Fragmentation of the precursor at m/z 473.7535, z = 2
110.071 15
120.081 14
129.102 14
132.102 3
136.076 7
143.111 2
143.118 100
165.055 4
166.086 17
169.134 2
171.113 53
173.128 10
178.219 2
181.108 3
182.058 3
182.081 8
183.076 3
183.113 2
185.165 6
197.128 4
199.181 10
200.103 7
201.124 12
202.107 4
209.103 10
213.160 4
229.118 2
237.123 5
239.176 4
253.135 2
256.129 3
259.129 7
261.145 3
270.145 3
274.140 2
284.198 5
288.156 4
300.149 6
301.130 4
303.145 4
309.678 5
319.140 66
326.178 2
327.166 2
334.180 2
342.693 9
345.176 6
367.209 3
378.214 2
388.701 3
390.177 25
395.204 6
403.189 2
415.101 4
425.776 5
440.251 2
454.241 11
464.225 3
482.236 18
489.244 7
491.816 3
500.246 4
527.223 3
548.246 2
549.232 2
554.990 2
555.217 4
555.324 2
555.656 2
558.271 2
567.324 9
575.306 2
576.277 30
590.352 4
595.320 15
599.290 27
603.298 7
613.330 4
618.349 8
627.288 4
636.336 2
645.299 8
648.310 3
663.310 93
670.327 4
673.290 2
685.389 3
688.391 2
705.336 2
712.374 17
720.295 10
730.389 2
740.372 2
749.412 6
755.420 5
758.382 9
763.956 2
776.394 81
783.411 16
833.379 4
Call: AVISSVAHY
Reliability: 99%
Alternative assignments: nothing close
Modified residues: none; Formula: C43H67N11O13; Calculated monoisotopic mass: 945.4920 Da; Explained intensity: 61%; Observed mass: 945.492 Da
Ions assigned:
182.08,y1
319.14,y2
390.18,y3
489.24,y4
576.28,y5
663.31,y6
776.39,y7
388.70,y7++
171.11,b2
284.20,b3
301.13,y2-H2O
558.27,y5-H2O
645.30,y6-H2O
758.38,y7-H2O
440.25,b5-H2O
143.12,a2
173.13,int. IS-CO
181.11,int. AH-CO
183.11,int. IS-H2O
185.17,int. VI-CO
201.12,int. IS
209.10,int. AH
213.16,int. VI
256.13,int. SSV-H2O
270.15,int. ISS-H2O
274.14,int. SSV
288.16,int. ISS
345.18,int. SSVA
395.20,int. SVAH
110.07,Imm-H
136.08,Imm-Y

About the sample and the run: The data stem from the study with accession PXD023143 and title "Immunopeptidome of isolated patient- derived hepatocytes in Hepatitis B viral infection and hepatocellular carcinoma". The sample material stems from Homo sapiens. Conditions of this sample: extract: HLA-I bound peptides (immunoprecipitation). Take into account that no protease digestion was applied to these peptides. Instrument: Orbitrap Fusion Lumos (fragmentation by HCD).